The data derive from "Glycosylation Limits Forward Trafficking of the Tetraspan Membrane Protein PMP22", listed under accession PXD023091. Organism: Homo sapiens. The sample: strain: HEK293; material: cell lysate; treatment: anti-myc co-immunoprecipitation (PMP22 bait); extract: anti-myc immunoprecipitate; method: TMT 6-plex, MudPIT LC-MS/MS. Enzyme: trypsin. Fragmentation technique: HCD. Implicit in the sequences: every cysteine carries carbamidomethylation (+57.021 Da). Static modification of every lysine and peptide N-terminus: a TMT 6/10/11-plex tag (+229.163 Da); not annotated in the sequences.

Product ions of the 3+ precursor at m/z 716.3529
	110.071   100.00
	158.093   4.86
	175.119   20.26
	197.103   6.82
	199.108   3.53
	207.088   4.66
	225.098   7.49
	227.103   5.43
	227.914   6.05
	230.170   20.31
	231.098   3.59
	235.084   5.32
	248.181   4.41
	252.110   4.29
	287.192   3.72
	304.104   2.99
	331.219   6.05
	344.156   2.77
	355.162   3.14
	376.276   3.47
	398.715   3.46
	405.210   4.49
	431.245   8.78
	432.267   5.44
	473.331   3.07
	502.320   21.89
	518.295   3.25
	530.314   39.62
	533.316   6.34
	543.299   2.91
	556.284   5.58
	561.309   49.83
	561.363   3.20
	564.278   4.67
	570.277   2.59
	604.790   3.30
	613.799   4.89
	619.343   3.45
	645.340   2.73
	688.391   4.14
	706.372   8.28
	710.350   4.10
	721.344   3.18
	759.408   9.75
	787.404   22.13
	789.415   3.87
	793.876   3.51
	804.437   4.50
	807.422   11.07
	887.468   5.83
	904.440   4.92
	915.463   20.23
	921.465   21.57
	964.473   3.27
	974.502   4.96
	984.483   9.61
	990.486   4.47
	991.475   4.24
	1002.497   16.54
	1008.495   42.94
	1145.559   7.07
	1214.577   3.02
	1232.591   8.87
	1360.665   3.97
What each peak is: 110.071 = imm. H | 158.093 = y1-NH3 | 175.119 = y1 | 197.103 = internal-SH-CO | 199.108 = internal-EP-CO | 207.088 = internal-SH-H2O | 225.098 = internal-SH | 227.103 = internal-EP | 230.170 = whole tag | 231.098 = internal-TE | 331.219 = b1 | 355.162 = internal-PEQ | 405.210 = y3 | 432.267 = b2 | 518.295 = y4 | 533.316 = a3 | 543.299 = b3-H2O | 561.309 = b3 | 564.278 = y10-H2O++ | 570.277 = b8++ | 604.790 = b9-H2O++ | 613.799 = b9++ | 619.343 = y5 | 706.372 = y6 | 710.350 = parent-H2O+++ | 721.344 = b11++ | 759.408 = a5 | 787.404 = b5 | 789.415 = y7-H2O | 793.876 = y14++ | 807.422 = y7 | 887.468 = a6 | 904.440 = y8-NH3 | 915.463 = b6 | 921.465 = y8 | 974.502 = a7 | 984.483 = b7-H2O | 990.486 = y9-H2O | 991.475 = y9-NH3 | 1002.497 = b7 | 1008.495 = y9 | 1145.559 = y10 | 1214.577 = y11-H2O | 1232.591 = y11
Peptide: TTEPEQSHSNTSTLTER [high, 99%]
Formula: C84[13C]4H144N25[15N]O36
Monoisotopic mass: 2146.0341 Da
Error: +1.3 ppm
Matched intensity: 78%
Cleavages seen: 14 of 16
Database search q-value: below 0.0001
From protein: Ral GTPase-activating protein subunit alpha-1 (RALGAPA1, Q6GYQ0)
Precursor neutral mass: 2146.037 Da